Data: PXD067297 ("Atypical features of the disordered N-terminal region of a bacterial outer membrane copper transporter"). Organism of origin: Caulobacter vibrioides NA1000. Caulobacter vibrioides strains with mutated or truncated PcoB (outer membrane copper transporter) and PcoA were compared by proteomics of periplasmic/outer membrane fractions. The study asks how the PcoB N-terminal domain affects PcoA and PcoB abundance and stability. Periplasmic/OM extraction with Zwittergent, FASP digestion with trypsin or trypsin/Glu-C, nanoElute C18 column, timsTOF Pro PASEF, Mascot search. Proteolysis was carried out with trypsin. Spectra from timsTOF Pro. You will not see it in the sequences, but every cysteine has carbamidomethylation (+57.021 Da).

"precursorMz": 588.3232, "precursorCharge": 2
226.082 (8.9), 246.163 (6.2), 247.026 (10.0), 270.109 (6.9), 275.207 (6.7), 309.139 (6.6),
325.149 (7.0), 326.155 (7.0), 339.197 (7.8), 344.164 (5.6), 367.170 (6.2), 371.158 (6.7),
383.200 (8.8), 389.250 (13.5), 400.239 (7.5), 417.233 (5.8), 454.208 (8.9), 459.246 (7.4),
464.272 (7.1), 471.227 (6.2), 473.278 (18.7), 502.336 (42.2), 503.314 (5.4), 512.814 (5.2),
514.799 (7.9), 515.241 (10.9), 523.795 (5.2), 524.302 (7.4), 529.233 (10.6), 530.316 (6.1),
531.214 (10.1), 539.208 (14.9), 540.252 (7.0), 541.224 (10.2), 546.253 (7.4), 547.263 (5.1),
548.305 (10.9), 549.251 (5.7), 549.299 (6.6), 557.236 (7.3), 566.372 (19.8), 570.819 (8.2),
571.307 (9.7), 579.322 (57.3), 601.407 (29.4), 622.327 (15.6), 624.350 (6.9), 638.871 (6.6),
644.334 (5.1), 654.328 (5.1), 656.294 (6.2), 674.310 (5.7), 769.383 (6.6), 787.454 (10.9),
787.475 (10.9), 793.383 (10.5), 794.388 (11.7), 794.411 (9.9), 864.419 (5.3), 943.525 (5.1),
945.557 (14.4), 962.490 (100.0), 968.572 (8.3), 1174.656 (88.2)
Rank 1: ETGTWVLNKK (almost certain)
Theoretical neutral mass: 1174.6346 Da
Explained intensity: 31%
Backbone bonds with an ion: 7 of 9
From protein: 2-nitropropane dioxygenase family protein (CCNA_01641, A0A0H3C7X3)
Observed mass: 1174.632 Da
What each peak is: 275.207 y2 | 389.250 y3 | 502.336 y4 | 601.407 y5 | 787.475 y6 | 945.557 y8 | 473.278 y8^2 | 523.795 y9^2 | 674.310 b6 | 464.272 y8-H2O^2 | 514.799 y9-H2O^2 | 270.109 b3-H2O | 371.158 b4-H2O | 557.236 b5-H2O | 656.294 b6-H2O | 769.383 b7-H2O | 579.322 precursor-H2O^2